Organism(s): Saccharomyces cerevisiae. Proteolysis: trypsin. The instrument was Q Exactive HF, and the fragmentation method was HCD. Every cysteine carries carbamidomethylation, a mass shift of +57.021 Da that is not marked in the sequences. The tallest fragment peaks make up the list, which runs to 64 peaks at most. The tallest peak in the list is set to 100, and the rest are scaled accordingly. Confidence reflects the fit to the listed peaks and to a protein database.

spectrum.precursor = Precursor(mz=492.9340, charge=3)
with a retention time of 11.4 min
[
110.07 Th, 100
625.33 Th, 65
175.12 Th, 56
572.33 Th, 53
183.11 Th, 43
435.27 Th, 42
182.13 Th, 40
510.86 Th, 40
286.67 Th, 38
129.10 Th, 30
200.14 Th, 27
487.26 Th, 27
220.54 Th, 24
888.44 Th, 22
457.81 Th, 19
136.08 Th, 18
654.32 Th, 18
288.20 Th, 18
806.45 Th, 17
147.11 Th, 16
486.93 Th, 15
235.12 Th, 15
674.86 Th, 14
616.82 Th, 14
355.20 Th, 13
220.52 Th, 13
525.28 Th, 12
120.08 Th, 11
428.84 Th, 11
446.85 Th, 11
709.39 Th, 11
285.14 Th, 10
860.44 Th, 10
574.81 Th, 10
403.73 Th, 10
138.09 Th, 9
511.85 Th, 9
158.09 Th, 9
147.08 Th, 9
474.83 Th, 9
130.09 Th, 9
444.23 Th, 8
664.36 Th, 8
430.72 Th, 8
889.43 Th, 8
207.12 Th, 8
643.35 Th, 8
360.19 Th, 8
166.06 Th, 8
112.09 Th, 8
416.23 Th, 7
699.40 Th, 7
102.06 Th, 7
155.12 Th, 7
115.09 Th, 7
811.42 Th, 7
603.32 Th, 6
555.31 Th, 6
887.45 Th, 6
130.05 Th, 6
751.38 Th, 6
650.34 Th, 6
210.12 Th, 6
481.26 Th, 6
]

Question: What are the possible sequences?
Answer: QVTGREPHHFLR
P(correct): 99%

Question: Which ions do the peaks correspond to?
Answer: y1 (175.12), y2 (288.20), y3 (435.27), y4 (572.33), y4(2+) (286.67), y5 (709.39), y5(2+) (355.20), y6 (806.45), y6(2+) (403.73), y9(2+) (574.81), y10(2+) (625.33), y11(2+) (674.86), y1-NH3 (158.09), y4-NH3 (555.31), y10-NH3(2+) (616.82), b2-H2O (210.12), b5-NH3 (525.28), b6-NH3 (654.32), b7-NH3 (751.38), b8-H2O (887.45), b8-NH3 (888.44), b8-H2O(2+) (444.23), a2 (200.14), prec-H2O(3+) (486.93), prec-NH3(3+) (487.26), int. PH-CO (207.12), int. PH (235.12), int. HF (285.14), immonium E (102.06), immonium H (110.07), immonium R-NH3 (112.09), immonium F (120.08)